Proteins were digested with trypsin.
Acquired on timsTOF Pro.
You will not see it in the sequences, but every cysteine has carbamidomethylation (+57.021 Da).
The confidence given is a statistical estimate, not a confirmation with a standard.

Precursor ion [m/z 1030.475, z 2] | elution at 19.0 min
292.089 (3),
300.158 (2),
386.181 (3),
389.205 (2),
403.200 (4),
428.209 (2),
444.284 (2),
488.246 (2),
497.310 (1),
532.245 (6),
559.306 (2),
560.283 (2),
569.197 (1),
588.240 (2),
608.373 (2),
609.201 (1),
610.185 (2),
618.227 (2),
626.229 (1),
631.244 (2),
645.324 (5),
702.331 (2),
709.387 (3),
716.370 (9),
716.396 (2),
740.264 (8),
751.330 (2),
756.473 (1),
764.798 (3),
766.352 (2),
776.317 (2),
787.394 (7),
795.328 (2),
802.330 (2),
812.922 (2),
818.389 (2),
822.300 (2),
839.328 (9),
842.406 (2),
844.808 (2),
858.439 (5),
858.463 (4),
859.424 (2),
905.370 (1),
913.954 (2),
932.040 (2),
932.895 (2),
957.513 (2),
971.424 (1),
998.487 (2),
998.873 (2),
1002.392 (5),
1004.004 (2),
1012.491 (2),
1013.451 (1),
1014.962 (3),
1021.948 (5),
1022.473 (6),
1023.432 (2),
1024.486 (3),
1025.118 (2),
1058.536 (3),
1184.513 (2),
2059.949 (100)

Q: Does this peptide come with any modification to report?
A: Yes, the peptide is modified: oxidation on M1.

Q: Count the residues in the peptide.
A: Peptide length = 19 residues.

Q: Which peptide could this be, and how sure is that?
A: M[Oxidation]SGYNGNVYTVAAALENNR (confidence 99%)

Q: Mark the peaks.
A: 2059.949 is precursor; 839.328 is b(8); 716.370 is y(6); 740.264 is b(7); 787.394 is y(7); 532.245 is y(4); 858.439 is y(8); 1021.948 is precursor-NH3 2+; 1002.392 is b(9); 645.324 is y(5); 403.200 is y(3); 292.089 is b(3); 386.181 is y(3)-NH3; 1058.536 is y(10); 428.209 is int ALEN; 957.513 is y(9); 822.300 is b(8)-NH3; 1184.513 is b(11)-H2O; 609.201 is b(6)-NH3; 626.229 is b(6); 569.197 is b(5)

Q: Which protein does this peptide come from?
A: Outer membrane autotransporter barrel domain protein (Amuc_0687, B2UPY9), residues 663 to 681.

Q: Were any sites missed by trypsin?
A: Count: 0.

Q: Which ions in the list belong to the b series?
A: b3, b5, b6, b7, b8 and b9.